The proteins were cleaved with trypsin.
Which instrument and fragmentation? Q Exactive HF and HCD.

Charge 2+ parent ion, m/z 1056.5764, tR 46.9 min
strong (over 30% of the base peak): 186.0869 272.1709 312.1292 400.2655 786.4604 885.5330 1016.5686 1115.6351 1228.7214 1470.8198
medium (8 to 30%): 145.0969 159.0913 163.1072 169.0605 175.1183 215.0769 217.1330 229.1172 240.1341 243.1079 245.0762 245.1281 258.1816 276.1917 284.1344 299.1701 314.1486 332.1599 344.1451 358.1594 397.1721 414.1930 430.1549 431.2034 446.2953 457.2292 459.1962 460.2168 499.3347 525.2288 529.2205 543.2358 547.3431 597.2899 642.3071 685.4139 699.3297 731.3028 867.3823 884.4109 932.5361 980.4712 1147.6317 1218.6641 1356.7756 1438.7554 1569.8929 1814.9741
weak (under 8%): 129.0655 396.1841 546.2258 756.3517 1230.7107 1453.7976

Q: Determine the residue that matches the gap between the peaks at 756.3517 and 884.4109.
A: They sit 128.0592 apart, and that matches glutamine (Q) (residue mass 128.0586).

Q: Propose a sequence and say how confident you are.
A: GQIDEVNQIVMVTWVKPR
Assignment confidence: 90%

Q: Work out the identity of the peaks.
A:
175.1183  y(1) +R
272.1709  y(2) +P
400.2655  y(3) +K
499.3347  y(4) +V
685.4139  y(5) +W
786.4604  y(6) +T
885.5330  y(7) +V
1016.5686  y(8) +M
1115.6351  y(9) +V
1228.7214  y(10) +I
1356.7756  y(11) +Q
1470.8198  y(12) +N
1569.8929  y(13) +V
186.0869  b(2) +GQ
299.1701  b(3) +I
414.1930  b(4) +D
543.2358  b(5) +E
642.3071  b(6) +V
756.3517  b(7) +N
884.4109  b(8) +Q
1453.7976  y(12)-17
169.0605  b(2)-17
396.1841  b(4)-18
397.1721  b(4)-17
525.2288  b(5)-18
867.3823  b(8)-17
980.4712  b(9)-17
229.1172  ID internal
243.1079  NQ internal
245.0762  DE internal
344.1451  DEV internal
358.1594  IDE internal
457.2292  IDEV internal
159.0913  imm W

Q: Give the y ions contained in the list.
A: y1, y2, y3, y4, y5, y6, y7, y8, y9, y10, y11, y12 and y13.

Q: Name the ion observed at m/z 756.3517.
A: m/z 756.3517 is b(7): the first 7 residues (GQIDEVN), charge 1+.

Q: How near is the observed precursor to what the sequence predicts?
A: m/z (calc) = 1056.5671; error = +8.8 ppm.

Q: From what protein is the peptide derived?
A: PCI domain-containing protein (PCOR1329_LOCUS26558, A0ABN9S512, Prorocentrum cordatum), residues 246 to 263.